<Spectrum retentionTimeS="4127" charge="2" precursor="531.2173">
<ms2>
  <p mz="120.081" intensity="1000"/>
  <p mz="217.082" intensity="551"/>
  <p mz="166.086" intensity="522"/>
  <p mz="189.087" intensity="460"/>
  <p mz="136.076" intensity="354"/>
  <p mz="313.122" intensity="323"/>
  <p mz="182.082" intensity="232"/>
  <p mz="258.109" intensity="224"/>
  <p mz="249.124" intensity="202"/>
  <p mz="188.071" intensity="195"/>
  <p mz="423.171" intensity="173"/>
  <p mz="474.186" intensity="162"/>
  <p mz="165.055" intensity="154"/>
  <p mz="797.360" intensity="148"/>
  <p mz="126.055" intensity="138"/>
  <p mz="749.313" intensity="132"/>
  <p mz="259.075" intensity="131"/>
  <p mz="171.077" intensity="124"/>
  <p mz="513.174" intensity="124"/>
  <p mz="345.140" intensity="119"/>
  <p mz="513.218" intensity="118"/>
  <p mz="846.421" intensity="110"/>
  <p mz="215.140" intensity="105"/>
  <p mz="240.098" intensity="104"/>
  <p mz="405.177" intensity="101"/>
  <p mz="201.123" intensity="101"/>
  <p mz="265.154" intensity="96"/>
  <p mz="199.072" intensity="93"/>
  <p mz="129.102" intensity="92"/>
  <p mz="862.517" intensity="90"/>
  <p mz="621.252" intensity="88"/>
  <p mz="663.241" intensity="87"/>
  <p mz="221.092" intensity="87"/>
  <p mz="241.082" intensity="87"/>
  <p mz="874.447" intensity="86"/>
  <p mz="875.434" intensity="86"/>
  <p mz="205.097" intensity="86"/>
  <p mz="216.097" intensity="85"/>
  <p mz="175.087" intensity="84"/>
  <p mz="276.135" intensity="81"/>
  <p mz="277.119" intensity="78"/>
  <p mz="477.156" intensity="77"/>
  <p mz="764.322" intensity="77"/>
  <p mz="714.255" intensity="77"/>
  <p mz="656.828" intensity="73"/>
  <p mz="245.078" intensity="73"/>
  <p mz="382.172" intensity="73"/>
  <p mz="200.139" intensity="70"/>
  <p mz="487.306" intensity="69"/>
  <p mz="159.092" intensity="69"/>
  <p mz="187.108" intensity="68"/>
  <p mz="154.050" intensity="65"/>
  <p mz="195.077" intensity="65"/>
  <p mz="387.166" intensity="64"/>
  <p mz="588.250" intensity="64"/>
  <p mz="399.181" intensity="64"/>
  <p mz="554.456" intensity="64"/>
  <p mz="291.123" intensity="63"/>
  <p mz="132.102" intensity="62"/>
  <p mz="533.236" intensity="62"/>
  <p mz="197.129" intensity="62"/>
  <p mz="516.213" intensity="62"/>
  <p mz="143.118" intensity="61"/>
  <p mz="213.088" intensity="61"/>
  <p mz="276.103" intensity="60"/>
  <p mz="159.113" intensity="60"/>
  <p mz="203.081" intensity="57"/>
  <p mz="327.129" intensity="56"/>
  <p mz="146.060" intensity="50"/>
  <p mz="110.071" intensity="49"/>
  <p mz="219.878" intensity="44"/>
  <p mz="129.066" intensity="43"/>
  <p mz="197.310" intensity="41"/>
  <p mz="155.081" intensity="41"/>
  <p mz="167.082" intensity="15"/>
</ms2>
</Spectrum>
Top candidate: SEQEFQM[+15.9949]F
Conf.: 99%
PTMs: oxidation on M7
Chemical formula: C46H64N10O17S
Error: +2.7 ppm
Matched intensity: 44%
Bond coverage: 6 of 7
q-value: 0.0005
Protein match: Protein C-ets-2 (ETS2, P15036)
Species: Homo sapiens
Peaks accounted for:
* 120.081 = F immonium
* 217.082 = b2
* 166.086 = y1
* 189.087 = a2
* 313.122 = y2
* 249.124 = y2-CH4SO
* 423.171 = y3-H2O
* 474.186 = b4
* 749.313 = b6
* 345.140 = b3
* 405.177 = internal QEF
* 199.072 = b2-H2O
* 621.252 = b5
* 387.166 = internal QEF-H2O
* 588.250 = y4
* 533.236 = internal QEFQ
* 327.129 = b3-H2O

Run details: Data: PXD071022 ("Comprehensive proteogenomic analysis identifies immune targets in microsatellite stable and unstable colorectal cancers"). The biological source of the sample is Homo sapiens. The samples were not digested with a protease. The instrument was Orbitrap Ascend.